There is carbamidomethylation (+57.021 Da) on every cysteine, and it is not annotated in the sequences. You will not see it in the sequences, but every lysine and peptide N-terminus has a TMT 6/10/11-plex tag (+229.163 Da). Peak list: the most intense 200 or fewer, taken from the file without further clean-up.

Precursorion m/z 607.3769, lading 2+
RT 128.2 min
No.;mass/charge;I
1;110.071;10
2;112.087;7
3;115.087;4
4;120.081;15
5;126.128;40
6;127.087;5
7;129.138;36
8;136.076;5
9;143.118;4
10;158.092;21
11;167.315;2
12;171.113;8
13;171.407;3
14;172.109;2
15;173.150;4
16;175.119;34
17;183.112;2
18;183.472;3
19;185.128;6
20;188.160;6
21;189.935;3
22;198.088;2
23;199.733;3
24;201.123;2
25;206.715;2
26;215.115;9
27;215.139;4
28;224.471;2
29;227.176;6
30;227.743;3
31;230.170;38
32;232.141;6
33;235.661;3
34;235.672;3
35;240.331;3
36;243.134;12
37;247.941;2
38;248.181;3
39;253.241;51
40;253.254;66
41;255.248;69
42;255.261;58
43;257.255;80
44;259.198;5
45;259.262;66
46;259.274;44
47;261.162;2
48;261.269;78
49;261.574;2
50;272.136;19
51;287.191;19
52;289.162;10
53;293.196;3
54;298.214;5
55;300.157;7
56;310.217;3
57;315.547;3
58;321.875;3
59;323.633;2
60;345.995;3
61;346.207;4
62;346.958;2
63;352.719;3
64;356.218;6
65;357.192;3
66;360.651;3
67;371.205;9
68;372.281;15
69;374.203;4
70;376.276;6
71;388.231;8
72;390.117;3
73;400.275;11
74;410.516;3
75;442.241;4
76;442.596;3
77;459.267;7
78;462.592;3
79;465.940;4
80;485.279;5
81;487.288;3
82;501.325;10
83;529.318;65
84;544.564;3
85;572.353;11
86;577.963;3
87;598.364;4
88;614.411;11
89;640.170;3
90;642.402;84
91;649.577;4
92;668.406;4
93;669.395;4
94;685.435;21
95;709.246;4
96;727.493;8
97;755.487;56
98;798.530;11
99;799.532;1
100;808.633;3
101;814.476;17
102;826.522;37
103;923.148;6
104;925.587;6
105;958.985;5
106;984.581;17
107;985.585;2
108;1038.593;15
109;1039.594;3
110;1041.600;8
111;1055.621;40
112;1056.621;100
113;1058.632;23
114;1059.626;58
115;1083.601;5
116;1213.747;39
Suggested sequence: GLELLAVGGR
Certainty: 99%
Chemical formula: C51[13C]4H97N14[15N]O15
Theoretical neutral mass: 1212.7393 Da
Error: -0.1 ppm
Matched intensity: 40%
Cleavages seen: 9 of 9
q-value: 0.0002
From protein: tRNA (Cytosine34-C5)-methyltransferase (MGAL_10B030789, A0A8B6GT13)
Residues: 108-117
Taxon: Mytilus galloprovincialis
Order not fixed by the main ion series: none
Matched peaks:
y1 +R: 175.119
y2 +G: 232.141
y3 +G: 289.162
y4 +V: 388.231
y5 +A: 459.267
y6 +L: 572.353
y7 +L: 685.435
y8 +E: 814.476
b1 +G: 287.191
b2 +L: 400.275
b3 +E: 529.318
b4 +L: 642.402
b5 +L: 755.487
b6 +A: 826.522
b7 +V: 925.587
y1-NH3: 158.092
y2-NH3: 215.115
y3-NH3: 272.136
y4-NH3: 371.205
y5-NH3: 442.241
y7-NH3: 668.406
a1: 259.198
a2: 372.281
a3: 501.325
a4: 614.411
a5: 727.493
a6: 798.530
precursor: 1213.747
int(LLA): 298.214
int(LEL): 356.218
Imm-R-NH3: 112.087
tag ion: 230.170
tag reporter: 126.128
tag reporter: 129.138
a6 M+1: 799.532

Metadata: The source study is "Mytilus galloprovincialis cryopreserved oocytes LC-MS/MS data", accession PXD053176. Species of origin: Mytilus galloprovincialis. The sample: material: oocytes; multiplexed conditions: seawater control, DMSO 1.5 M, ethylene glycol 1.5 M, each cryoprotectant with flash freezing or monitored slow freezing; fraction: 6. The digestion used trypsin. What were the spectra measured on? LTQ Orbitrap Elite.